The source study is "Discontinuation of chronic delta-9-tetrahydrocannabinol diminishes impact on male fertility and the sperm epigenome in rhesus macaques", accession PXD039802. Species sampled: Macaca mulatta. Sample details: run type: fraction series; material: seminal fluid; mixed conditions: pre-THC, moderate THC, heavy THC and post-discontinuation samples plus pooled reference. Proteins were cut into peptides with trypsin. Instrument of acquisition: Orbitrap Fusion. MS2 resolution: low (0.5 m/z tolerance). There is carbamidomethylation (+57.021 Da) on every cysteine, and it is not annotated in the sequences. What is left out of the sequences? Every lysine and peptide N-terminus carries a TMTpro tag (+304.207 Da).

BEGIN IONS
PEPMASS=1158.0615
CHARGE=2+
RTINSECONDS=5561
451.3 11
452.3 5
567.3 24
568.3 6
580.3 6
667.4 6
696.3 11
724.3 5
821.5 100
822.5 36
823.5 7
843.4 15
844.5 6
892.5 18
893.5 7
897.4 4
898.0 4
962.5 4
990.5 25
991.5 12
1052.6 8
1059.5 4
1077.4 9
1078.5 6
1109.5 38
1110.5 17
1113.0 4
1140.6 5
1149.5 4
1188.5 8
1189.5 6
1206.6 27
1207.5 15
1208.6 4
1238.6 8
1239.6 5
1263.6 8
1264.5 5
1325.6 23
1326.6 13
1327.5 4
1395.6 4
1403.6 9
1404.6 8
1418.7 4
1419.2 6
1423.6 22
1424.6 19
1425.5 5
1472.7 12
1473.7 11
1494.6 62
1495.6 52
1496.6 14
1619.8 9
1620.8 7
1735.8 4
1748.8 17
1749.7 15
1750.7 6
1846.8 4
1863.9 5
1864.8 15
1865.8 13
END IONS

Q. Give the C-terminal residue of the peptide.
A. Residue: lysine (K).

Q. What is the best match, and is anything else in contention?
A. FDEFFSEGCAPGSEK
Conf.: 0.99

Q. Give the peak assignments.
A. 821.5 y5; 1494.6 b10; 1495.6 b10 M+1; 1109.5 y8; 822.5 y5 M+1; 1206.6 b7; 990.5 b5; 567.3 b2; 1325.6 y10; 1423.6 b9; 1424.6 b9 M+1; 892.5 y6; 1110.5 y8 M+1; 1748.8 y13; 843.4 b4; 1207.5 b7 M+1; 1749.7 y13 M+1; 1864.8 b14; 1865.8 b14 M+1; 1326.6 y10 M+1; 1472.7 y11; 991.5 b5 M+1; 1473.7 y11 M+1; 696.3 b3; 451.3 y1; 1619.8 y12; 1077.4 b6; 1238.6 y9; 1188.5 b7-18; 1263.6 b8; 1052.6 y7; 893.5 y6 M+1; 667.4 y3; 580.3 y2; 568.3 b2 M+1; 844.5 b4 M+1; 1189.5 b7-18 M+1; 1078.5 b6 M+1; 724.3 y4; 452.3 b1; 1264.5 b8 M+1; 1863.9 y14; 1239.6 y9 M+1; 962.5 a5; 1735.8 b13; 1395.6 a9; 1059.5 b6-18